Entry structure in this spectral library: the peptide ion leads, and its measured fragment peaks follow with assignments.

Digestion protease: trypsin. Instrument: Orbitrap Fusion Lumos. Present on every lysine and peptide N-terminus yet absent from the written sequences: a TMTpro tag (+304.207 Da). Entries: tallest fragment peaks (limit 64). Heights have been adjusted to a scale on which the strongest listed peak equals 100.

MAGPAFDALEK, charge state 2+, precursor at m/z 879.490
-----
{208.044, 3%}
{226.822, 100%}
{230.170, 9%}
{298.732, 3%}
{305.216, 5%} intact tag
{377.669, 4%}
{386.473, 3%}
{408.261, 5%} a1
{433.983, 3%}
{434.258, 7%}
{436.191, 4%}
{436.255, 23%} b1
{450.321, 3%}
{451.319, 21%} y1
{507.292, 13%} b2
{521.143, 4%}
{564.314, 13%} b3
{580.362, 10%} y2
{629.529, 3%}
{650.971, 4%}
{693.448, 8%} y3
{722.642, 4%}
{732.406, 7%} b5
{738.410, 3%}
{745.343, 5%}
{764.483, 16%} y4
{766.402, 27%}
{851.488, 7%}
{994.502, 13%} b7
{1065.531, 6%} b8
{1178.627, 8%} b9
{1194.668, 6%} y8
{1251.690, 9%} y9
{1307.664, 7%} b10
{1322.731, 12%} y10
{1405.309, 4%}
{1426.556, 4%}
{1443.730, 5%}
{1572.847, 4%}
{1596.841, 14%}
{1600.862, 17%}
{1603.860, 18%}
-----
Est. probability: 0.99

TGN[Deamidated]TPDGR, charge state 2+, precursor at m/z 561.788
-----
{158.092, 6%} y1-17
{168.609, 5%}
{175.118, 8%} y1
{226.822, 47%}
{230.170, 6%}
{232.140, 100%} y2
{246.772, 4%}
{262.011, 5%}
{352.534, 4%}
{406.262, 5%} b1
{427.193, 12%} y4-17
{444.221, 10%} y4
{477.101, 6%}
{501.239, 14%}
{539.774, 5%}
{545.266, 72%} y5
{578.310, 43%} b3
{679.358, 17%} b4
{717.313, 6%} y7
{745.476, 7%}
{867.943, 4%}
{891.437, 23%} b6
{949.432, 9%}
{961.434, 13%}
{965.447, 30%}
{966.449, 43%}
{967.450, 62%}
-----
Est. probability: 0.99

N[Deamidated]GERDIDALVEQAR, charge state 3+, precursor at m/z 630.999
-----
{175.119, 24%} y1
{226.811, 3%}
{226.826, 15%}
{229.129, 5%} y2-17
{230.170, 7%}
{246.156, 4%} y2
{298.139, 3%}
{305.214, 6%} intact tag
{323.225, 7%}
{339.177, 3%}
{351.713, 3%}
{357.188, 4%} y3-17
{374.214, 20%} y3
{381.708, 3%} b4^2
{388.288, 3%}
{390.713, 6%}
{411.223, 6%}
{420.242, 30%} b1
{430.707, 5%} b5-17^2
{439.220, 12%} b5^2
{451.320, 13%}
{458.198, 4%} GERD internal
{477.264, 4%} b2
{503.257, 13%} y4
{533.325, 9%}
{553.276, 35%} b7^2
{565.364, 4%}
{588.795, 13%} b8^2
{602.324, 14%} y5
{645.337, 16%} b9^2
{686.310, 12%}
{695.372, 13%}
{715.410, 11%} y6
{736.378, 72%} y13^2
{736.879, 100%} y13^2 13C
{759.392, 10%} b11^2
{759.893, 14%} b11^2 13C
{786.445, 59%} y7
{793.892, 7%}
{859.926, 16%}
{860.419, 27%}
{865.427, 20%}
{865.928, 43%}
{868.435, 38%}
{868.936, 96%}
{883.436, 13%}
{901.473, 18%} y8
{944.407, 4%}
{950.426, 6%}
{951.424, 13%}
{969.498, 2%}
{1014.556, 13%} y9
{1032.627, 2%}
{1088.521, 2%} b7-17
{1098.542, 2%}
{1102.655, 5%}
{1103.663, 15%}
{1104.665, 23%}
{1111.571, 3%} y10-18
{1129.583, 11%} y10
{1135.544, 3%}
{1227.599, 2%}
{1363.660, 4%}
{1562.764, 2%}
-----
Est. probability: 0.99